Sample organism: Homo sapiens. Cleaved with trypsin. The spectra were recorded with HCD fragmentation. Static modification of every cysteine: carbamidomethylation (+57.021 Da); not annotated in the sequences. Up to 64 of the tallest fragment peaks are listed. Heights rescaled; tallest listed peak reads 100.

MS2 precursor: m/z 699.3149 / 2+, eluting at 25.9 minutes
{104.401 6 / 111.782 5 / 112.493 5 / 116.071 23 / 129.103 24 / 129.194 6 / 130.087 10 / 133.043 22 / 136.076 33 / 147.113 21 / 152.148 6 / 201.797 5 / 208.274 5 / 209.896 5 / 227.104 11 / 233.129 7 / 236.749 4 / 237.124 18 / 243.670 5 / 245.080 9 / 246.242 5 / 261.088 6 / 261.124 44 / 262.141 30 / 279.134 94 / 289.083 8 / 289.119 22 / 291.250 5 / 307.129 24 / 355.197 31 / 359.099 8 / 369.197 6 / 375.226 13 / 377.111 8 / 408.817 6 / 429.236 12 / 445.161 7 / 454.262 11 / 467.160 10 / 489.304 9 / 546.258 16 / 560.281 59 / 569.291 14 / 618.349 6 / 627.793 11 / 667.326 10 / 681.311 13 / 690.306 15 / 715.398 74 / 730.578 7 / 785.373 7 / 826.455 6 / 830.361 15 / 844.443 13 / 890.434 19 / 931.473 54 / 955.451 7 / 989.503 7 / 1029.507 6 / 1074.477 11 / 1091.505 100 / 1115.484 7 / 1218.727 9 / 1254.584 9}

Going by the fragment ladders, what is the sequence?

Given a precursor m/z of 699.3149 and a charge of 2+, the neutral mass equals 1396.615 Da.

Stepping through the y ions from the C-terminus, beginning from water plus a proton (19.018):
y1 147.113: +128.095 = K
y2 262.141: +115.028 = D
y4 489.304: +227.163 = a mass that would fit K + V
y5 618.349: +129.045 = E
y6 715.398: +97.049 = P
y7 844.443: +129.045 = E
y8 931.473: +87.030 = S
y9 1091.505: +160.032 = C(+57.02)
y10 1254.584: +163.079 = Y
Subtracting the last y ion from MH+: 143.04 = T with the terminal +42.01

b series read N-terminus first; origin at a proton (1.007):
b? 307.129: +306.122 = an unassigned stretch
b? 467.160: +160.031 = C(+57.02)

Sequence with mass gaps: [Acetyl]-TYCSEPE[gap 227.163]DK.

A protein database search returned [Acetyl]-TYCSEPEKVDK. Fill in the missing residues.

227.163: KV, 227.163 by calculation
Total: 1396.618 Da calculated, 1396.615 Da from the precursor.

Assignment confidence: high
Peak identities: 147.11 y1, 262.14 y2, 489.30 y4, 618.35 y5, 715.40 y6, 844.44 y7, 931.47 y8, 1091.51 y9, 546.26 y9^2, 1254.58 y10, 627.79 y10^2, 307.13 b2, 467.16 b3, 129.10 y1-H2O, 130.09 y1-NH3, 1074.48 y9-NH3, 289.12 b2-H2O, 116.07 a1, 279.13 a2, 690.31 precursor-H2O^2, 227.10 EP internal, 355.20 PEK internal, 377.11 CSE internal, 569.29 PEKVD internal, 133.04 C(cam) immonium, 136.08 Y immonium